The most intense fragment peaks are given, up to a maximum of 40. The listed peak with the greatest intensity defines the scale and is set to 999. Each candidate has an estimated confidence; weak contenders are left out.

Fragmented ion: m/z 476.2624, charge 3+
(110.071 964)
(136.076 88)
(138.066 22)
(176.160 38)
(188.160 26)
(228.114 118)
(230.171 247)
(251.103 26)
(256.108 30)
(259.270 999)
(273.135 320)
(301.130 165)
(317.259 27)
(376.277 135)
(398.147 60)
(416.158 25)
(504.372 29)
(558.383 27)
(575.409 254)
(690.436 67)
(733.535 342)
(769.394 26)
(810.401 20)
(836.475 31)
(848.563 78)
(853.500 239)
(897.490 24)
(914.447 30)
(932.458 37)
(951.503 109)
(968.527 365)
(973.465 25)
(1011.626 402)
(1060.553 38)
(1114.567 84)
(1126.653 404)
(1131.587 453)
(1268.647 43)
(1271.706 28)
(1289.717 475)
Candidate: HYDYDK[+229.1629]K[+229.1629] (confidence 99%)
Modified residues: a TMT 6/10/11-plex tag on K6 and a TMT 6/10/11-plex tag on K7
Calculated mass: 1425.7658 Da
Precursor error: -0.3 ppm
Intensity explained: 54%
Cleavages seen: 6 of 6
Source protein: Uncharacterized protein YnzH (ynzH, O31802)
Residues: 42-48
Protein's organism: Bacillus subtilis
Precursor neutral mass: 1425.765 Da
Residues the ladder does not order: none
Peak assignments: 376.277 y1 | 733.535 y2 | 848.563 y3 | 1011.626 y4 | 1126.653 y5 | 1289.717 y6 | 301.130 b2 | 416.158 b3 | 1271.706 y6-H2O | 398.147 b3-H2O | 273.135 a2 | 110.071 immonium H | 136.076 immonium Y | 230.171 intact tag

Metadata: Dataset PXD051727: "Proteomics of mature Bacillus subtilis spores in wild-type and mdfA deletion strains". The analysed material came from Bacillus subtilis PY79. Sample conditions: strain: PY79; material: mature spores; extract: high pH reversed-phase peptide fraction; fraction: 2. The proteins underwent trypsin digestion. MS used: Orbitrap Fusion.